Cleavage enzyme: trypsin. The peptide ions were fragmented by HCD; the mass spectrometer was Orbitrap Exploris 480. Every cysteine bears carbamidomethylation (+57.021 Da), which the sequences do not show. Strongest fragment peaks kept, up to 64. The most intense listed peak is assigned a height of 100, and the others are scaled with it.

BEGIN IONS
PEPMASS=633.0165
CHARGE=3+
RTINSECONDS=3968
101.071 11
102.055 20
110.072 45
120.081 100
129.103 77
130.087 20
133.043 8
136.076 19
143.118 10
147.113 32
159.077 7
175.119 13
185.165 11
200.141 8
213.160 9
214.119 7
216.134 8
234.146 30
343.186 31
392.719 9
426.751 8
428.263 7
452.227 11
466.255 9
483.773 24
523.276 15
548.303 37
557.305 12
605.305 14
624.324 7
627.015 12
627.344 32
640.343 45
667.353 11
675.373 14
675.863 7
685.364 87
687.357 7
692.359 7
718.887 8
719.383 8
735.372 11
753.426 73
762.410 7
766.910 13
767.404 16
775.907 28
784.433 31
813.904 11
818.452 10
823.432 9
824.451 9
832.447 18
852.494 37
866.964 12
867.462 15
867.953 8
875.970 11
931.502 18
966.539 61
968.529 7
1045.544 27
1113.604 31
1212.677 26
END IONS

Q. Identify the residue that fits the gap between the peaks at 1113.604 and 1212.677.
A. Gap 99.073: valine (V), residue mass 99.068.

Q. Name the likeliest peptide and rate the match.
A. {"ASIRPDIVNFVHSNISK": "99%"}

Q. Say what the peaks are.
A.
imm H	110.072
imm F	120.081
y1-H2O	129.103
y1-NH3	130.087
y1	147.113
b2	159.077
IV-CO internal	185.165
IV internal	213.160
VN internal	214.119
y2-H2O	216.134
y2	234.146
y6²⁺	343.186
y7²⁺	392.719
b8²⁺	426.751
b4	428.263
HSNI internal	452.227
y8²⁺	466.255
b9²⁺	483.773
y9²⁺	523.276
y5	548.303
b10²⁺	557.305
precursor-H2O³⁺	627.015
precursor-NH3³⁺	627.344
b6	640.343
y6-H2O	667.353
b12²⁺	675.373
y6	685.364
b13²⁺	718.887
b13²⁺+i	719.383
b7	753.426
b14-H2O²⁺	766.910
y7-NH3	767.404
b14²⁺	775.907
y7	784.433
b15²⁺	832.447
b8	852.494
b16-H2O²⁺	866.964
b16-NH3²⁺	867.462
b16²⁺	875.970
y8	931.502
b9	966.539
y9	1045.544
b10	1113.604
b11	1212.677